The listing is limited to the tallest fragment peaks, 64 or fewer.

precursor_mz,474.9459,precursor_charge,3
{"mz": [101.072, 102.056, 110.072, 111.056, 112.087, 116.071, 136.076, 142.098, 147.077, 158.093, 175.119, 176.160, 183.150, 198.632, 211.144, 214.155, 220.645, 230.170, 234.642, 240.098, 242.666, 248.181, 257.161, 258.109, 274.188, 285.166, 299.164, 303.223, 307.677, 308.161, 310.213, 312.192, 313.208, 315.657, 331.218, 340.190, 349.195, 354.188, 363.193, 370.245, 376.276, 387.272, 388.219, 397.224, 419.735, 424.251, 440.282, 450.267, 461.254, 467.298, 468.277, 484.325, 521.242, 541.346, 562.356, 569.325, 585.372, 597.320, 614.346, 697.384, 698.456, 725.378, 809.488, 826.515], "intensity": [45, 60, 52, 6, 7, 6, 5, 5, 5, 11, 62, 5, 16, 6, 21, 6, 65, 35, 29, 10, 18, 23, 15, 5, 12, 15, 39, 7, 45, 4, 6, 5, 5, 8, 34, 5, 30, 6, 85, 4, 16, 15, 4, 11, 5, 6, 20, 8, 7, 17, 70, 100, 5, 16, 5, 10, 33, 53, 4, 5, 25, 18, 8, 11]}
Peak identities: 175.12 is y1 +R; 331.22 is b1 +[+229.1629]-T; 468.28 is b2 +H; 234.64 is b2 2+; 697.38 is b4 +QT; 349.20 is b4 2+; 158.09 is y1-NH3; 313.21 is y2-H2O; 450.27 is b2-H2O; 340.19 is b4-H2O 2+; 303.22 is a1; 440.28 is a2; 101.07 is immonium Q; 110.07 is immonium H; 112.09 is immonium R-NH3; 230.17 is cleaved tag
Possible sequences:
#1 [+229.1629]-THQTQPGIRR	leaning, 80%
#2 something else	doubtful, 20%
Neutral mass: 1421.816 Da

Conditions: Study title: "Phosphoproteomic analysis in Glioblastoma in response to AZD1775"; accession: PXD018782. Origin (species): Homo sapiens. Cleavage enzyme: trypsin. Fragmentation method: HCD.